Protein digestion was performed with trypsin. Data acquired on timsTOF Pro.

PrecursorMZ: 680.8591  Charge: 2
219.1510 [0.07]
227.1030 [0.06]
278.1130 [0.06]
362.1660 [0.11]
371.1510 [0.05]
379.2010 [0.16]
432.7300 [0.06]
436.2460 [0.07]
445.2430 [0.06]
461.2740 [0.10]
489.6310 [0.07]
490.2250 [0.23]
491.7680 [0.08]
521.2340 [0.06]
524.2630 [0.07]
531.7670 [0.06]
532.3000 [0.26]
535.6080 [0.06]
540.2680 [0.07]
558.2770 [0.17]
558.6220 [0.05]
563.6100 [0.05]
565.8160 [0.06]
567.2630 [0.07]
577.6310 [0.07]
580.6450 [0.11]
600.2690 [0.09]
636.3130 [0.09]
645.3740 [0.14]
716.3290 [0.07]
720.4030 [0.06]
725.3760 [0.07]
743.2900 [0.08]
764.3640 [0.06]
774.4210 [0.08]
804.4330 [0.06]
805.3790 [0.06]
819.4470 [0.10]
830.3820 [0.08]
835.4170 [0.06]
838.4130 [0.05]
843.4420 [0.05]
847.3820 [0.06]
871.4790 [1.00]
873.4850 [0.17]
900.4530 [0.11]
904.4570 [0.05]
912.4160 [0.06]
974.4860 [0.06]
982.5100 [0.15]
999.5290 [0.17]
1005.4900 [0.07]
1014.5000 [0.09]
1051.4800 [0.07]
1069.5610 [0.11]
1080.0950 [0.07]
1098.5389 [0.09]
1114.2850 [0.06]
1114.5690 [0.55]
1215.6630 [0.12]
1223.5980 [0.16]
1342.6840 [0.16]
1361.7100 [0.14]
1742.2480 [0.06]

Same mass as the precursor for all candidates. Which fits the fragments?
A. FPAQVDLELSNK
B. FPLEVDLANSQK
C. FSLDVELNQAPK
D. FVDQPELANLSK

Selected: D, FVDQPELANLSK. Ion matches (b and y): 2 for A, 1 for B, 0 for C and 12 for D.

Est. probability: 99%
Fragment matches: 219.15 -> a2, 227.10 -> internal PE, 362.17 -> b3, 379.20 -> y7-NH3++, 436.25 -> y8++, 461.27 -> y4, 490.23 -> b4, 491.77 -> y9-NH3++, 532.30 -> y5, 716.33 -> b6, 774.42 -> y7, 871.48 -> y8, 900.45 -> b8, 982.51 -> y9-NH3, 999.53 -> y9, 1014.50 -> b9, 1114.57 -> y10